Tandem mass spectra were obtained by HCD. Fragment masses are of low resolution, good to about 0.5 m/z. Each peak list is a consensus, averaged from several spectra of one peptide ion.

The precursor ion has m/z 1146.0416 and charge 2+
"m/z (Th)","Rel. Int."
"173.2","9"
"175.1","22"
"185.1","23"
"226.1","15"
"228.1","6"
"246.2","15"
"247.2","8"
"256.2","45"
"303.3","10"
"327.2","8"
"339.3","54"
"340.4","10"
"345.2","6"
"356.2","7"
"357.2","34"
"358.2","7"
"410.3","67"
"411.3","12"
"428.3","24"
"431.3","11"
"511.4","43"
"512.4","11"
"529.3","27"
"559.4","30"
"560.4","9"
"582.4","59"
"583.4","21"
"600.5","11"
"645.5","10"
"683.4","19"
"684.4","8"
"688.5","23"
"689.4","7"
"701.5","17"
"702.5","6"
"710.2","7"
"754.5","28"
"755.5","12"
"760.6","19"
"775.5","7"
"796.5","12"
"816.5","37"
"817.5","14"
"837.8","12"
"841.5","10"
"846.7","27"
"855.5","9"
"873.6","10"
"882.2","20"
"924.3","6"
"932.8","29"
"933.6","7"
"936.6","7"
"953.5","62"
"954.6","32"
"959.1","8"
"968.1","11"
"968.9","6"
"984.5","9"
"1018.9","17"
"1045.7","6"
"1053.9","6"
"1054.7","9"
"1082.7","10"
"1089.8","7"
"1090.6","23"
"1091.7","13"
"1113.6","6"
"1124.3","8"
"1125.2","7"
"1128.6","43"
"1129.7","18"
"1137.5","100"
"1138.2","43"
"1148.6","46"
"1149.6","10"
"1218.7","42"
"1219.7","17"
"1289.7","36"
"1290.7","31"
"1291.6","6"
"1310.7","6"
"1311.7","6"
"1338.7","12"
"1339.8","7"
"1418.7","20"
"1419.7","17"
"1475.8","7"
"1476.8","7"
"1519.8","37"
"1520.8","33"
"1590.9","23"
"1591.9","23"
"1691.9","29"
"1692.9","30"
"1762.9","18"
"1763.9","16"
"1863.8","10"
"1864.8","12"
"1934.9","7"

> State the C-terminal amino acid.
Arginine (R).

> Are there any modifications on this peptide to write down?
Modified: yes (acetylation on the N-terminus).

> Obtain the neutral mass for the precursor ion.
The expression (m/z − 1.00728) × 2 evaluates to 2290.069 Da.

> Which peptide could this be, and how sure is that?
(ac)-AAATATATATEAAGHHQEQQQR
Certainty: 99%

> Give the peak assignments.
y1: 175.1
b2: 185.1
a3: 228.1
b3: 256.2
y2: 303.3
b4-18: 339.3
b4: 357.2
b4 13C: 358.2
b5-18: 410.3
b5-18 13C: 411.3
b5: 428.3
y3: 431.3
b6-18: 511.4
b6-18 13C: 512.4
b6: 529.3
y4: 559.4
y4 13C: 560.4
b7-18: 582.4
b7-18 13C: 583.4
b7: 600.5
y11^2: 645.5
b8-18: 683.4
b8-18 13C: 684.4
y5: 688.5
y5 13C: 689.4
b8: 701.5
b8 13C: 702.5
y12^2: 710.2
b9-18: 754.5
b9-18 13C: 755.5
y13^2: 760.6
y6: 816.5
y6 13C: 817.5
y15^2: 846.7
b10-18: 855.5
b10: 873.6
y16^2: 882.2
y17^2: 932.8
y7-17: 936.6
y7: 953.5
y7 13C: 954.6
y18-18^2: 959.1
y18^2: 968.1
b11-18: 984.5
y19^2: 1018.9
y20^2: 1053.9
y21^2: 1089.8
y8: 1090.6
y8 13C: 1091.7
p-18^2: 1137.5
y10: 1218.7
y10 13C: 1219.7
y11: 1289.7
y11 13C: 1290.7
a15: 1310.7
b15: 1338.7
b15 13C: 1339.8
y12: 1418.7
y12 13C: 1419.7
b16: 1475.8
b16 13C: 1476.8
y13: 1519.8
y13 13C: 1520.8
y14: 1590.9
y14 13C: 1591.9
y15: 1691.9
y15 13C: 1692.9
y16: 1762.9
y16 13C: 1763.9
y17: 1863.8
y17 13C: 1864.8
y18: 1934.9